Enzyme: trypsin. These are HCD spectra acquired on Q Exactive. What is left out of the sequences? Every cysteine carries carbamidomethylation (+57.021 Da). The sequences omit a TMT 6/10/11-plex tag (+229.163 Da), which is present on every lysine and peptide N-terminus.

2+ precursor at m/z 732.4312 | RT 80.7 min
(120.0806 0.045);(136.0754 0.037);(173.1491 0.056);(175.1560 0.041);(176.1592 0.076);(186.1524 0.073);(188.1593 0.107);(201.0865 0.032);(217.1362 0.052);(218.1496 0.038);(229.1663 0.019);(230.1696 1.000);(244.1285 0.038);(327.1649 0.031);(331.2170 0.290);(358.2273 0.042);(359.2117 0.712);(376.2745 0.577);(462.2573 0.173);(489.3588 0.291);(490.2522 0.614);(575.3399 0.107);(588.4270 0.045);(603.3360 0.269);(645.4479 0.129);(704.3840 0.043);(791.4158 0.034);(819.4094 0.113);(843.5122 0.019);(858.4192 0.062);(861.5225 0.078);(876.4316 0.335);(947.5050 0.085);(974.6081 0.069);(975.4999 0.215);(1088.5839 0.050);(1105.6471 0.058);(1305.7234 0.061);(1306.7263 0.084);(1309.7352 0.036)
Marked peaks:
  376.2745 y(1)
  489.3588 y(2)
  588.4270 y(3)
  645.4479 y(4)
  861.5225 y(6)
  974.6081 y(7)
  1105.6471 y(8)
  359.2117 b(1)
  490.2522 b(2)
  603.3360 b(3)
  819.4094 b(5)
  876.4316 b(6)
  975.4999 b(7)
  1088.5839 b(8)
  358.2273 y(5)-NH3^2+
  843.5122 y(6)-H2O
  858.4192 b(6)-H2O
  331.2170 a(1)
  462.2573 a(2)
  575.3399 a(3)
  791.4158 a(5)
  947.5050 a(7)
  244.1285 internal SGV
  230.1696 intact tag
Match: EMIESGVIK [secure]
Precursor mass error: +0.5 ppm
Explained intensity: 87%
Bond coverage: 7 of 8
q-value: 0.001
Neutral mass: 1462.848 Da
Order not fixed by the main ion series: E4-S5